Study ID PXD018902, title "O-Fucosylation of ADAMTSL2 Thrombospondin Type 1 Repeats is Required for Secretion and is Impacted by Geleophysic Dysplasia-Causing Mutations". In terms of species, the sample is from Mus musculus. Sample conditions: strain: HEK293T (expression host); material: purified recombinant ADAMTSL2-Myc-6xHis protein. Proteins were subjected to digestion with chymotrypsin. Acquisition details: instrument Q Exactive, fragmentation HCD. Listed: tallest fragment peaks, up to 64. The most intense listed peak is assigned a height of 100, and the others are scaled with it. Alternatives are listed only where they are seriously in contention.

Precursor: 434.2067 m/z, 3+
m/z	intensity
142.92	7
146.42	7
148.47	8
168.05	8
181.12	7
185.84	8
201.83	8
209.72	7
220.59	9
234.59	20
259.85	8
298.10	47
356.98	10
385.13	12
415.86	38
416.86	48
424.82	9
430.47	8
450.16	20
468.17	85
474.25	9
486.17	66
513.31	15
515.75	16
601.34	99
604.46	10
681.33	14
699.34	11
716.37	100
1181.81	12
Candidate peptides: {"HC[Carbamidomethyl]STVDGQRQL": 0.99}
Mods: carbamidomethylation on C2
Calculated mass: 1299.5990 Da
Precursor mass error: -0.5 ppm
Matched intensity: 61%
Bonds covered: 5 of 10
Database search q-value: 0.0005
Protein's organism: Mus musculus
Fragment assignments:
* 601.34 = y5
* 716.37 = y6 +D
* 298.10 = b2 +HC[Carbamidomethyl]
* 385.13 = b3 +S
* 486.17 = b4 +T
* 699.34 = y6-NH3
* 468.17 = b4-H2O
* 234.59 = b4-H2O 2+